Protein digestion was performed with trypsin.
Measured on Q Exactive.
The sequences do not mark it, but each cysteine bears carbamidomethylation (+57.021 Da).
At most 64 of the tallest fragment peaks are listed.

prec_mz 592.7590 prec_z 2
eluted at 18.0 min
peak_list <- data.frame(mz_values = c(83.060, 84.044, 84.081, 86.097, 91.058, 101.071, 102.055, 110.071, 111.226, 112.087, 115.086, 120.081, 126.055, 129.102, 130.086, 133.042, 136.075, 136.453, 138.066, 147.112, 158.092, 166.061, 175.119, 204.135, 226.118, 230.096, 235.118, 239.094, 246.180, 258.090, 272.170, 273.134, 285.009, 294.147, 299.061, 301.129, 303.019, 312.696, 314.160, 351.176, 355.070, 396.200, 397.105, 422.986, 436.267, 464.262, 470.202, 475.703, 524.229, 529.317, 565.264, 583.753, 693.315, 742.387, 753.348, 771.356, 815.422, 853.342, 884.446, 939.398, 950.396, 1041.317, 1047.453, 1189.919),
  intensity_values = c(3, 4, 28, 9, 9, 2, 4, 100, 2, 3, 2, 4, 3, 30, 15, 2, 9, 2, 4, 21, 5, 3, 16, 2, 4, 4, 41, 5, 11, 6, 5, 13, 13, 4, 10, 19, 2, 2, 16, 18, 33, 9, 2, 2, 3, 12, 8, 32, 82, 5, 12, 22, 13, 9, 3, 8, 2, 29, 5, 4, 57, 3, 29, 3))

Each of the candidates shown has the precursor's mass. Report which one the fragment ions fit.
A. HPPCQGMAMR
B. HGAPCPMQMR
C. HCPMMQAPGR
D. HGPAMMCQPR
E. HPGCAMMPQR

A

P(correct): 0.99
Assignments: {"84.044": "imm Q-NH3", "101.071": "imm Q", "110.071": "imm H", "112.087": "imm R-NH3", "133.042": "imm C(cam)", "158.092": "y1-NH3", "175.119": "y1", "230.096": "int. PC-CO", "235.118": "b2", "258.090": "int. PC", "314.160": "b3-H2O", "475.703": "y8 2+", "524.229": "y9 2+", "583.753": "precursor-H2O 2+", "693.315": "y6", "853.342": "y7", "950.396": "y8", "1047.453": "y9"}